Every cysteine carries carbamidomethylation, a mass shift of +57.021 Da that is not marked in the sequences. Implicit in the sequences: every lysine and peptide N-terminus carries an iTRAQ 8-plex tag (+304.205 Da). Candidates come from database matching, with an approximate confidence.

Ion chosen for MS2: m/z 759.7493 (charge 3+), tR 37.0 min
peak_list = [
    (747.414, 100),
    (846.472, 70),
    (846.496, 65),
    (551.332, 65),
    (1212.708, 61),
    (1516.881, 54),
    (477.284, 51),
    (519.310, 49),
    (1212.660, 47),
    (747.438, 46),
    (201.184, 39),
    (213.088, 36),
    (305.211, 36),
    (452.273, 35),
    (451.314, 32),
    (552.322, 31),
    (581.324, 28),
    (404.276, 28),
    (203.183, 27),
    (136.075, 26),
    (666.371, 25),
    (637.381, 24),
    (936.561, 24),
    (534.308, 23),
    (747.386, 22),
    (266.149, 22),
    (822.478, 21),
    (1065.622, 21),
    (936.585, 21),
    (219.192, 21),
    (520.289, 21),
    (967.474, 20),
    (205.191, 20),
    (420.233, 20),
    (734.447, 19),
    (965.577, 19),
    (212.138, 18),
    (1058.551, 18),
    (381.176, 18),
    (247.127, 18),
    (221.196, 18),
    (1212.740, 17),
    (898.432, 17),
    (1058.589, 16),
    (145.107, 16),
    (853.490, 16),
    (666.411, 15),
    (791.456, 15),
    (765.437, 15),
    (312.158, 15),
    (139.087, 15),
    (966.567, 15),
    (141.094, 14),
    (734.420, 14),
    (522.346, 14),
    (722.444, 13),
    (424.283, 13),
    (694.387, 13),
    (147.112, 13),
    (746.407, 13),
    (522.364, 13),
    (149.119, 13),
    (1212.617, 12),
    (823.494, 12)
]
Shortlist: {"VDIDVPDVSIEGPDAK": "very high, 99%"}
Modifications: only the fixed ones; Elemental formula: C86[13C]14H165N23[15N]2O34; Calculated monoisotopic mass: 2276.2361 Da; Precursor error: -4.4 ppm; Explained intensity: 24%; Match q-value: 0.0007; Protein's organism: Felis catus; Measured neutral mass: 2276.226 Da
Peak labels: y1 = 451.314, y2 = 522.364, y3 = 637.381, y4 = 734.447, y5 = 791.456, b1 = 404.276, b2 = 519.310, b4 = 747.414, b5 = 846.496, b7 = 1058.551, whole tag = 305.211

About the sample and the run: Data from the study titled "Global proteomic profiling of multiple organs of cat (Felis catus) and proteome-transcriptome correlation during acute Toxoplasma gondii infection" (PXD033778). The biological source of the sample is Felis catus. Proteins were subjected to digestion with trypsin. Instrument: TripleTOF 5600.